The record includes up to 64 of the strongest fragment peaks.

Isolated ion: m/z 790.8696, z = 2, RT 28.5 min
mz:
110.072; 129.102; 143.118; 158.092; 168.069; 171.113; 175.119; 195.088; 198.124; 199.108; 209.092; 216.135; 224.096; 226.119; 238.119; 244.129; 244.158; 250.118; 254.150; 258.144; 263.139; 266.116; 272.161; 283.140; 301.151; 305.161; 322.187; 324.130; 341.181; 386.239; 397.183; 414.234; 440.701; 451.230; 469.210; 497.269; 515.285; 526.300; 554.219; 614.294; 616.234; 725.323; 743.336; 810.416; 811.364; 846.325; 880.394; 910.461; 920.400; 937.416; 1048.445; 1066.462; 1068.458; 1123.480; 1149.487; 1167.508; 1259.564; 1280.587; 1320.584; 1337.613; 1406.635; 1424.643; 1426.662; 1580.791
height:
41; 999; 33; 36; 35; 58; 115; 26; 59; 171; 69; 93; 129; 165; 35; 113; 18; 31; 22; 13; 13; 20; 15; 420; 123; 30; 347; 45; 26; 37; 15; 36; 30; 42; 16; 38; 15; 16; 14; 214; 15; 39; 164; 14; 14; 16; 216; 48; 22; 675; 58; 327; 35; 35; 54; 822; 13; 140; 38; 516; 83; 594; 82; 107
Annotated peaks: y1 +R 175.12 | y2 +F 322.19 | y3 +E 451.23 | y4 +Y 614.29 | y5 +E 743.34 | y6 +H 880.39 | y6²⁺ 440.70 | y7 +G 937.42 | y7²⁺ 469.21 | y8 +E 1066.46 | y9 +T 1167.51 | y10 +L 1280.59 | y11 +G 1337.61 | y12 +S 1424.64 | b2 +[+57.0215]-VS 244.13 | b3 +G 301.15 | b4 +L 414.23 | b5 +T 515.29 | b11 1259.56 | b12 +F 1406.64 | y1-NH3 158.09 | y2-NH3 305.16 | y5-H2O 725.32 | y8-H2O 1048.45 | y9-H2O 1149.49 | y11-NH3 1320.58 | b2-H2O 226.12 | b3-H2O 283.14 | b5-H2O 497.27 | a1 129.10 | a2 216.14 | a4 386.24 | internal GL-CO 143.12 | internal GL 171.11 | internal GH 195.09 | internal GLT-H2O 254.15 | internal SGL 258.14 | internal GLT 272.16 | internal EGH 324.13 | imm(H) 110.07
What it could be: {"[+57.0215]-VSGLTEGHEYEFR": "very likely, 85%"}
Modifications: carbamidomethylation on the N-terminus | Mass error: -1.3 ppm | Explained intensity: 87% | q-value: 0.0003 | Measured neutral mass: 1579.725 Da

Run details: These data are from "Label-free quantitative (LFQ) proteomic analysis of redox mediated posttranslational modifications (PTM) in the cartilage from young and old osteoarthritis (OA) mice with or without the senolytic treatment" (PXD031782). The specimen is from Mus musculus. Recorded for this sample: strain: C57BL/6; material: knee joint cartilage; health: osteoarthritis (anterior cruciate ligament transection). The enzyme used for digestion was trypsin. Note that the instrument was Q Exactive HF.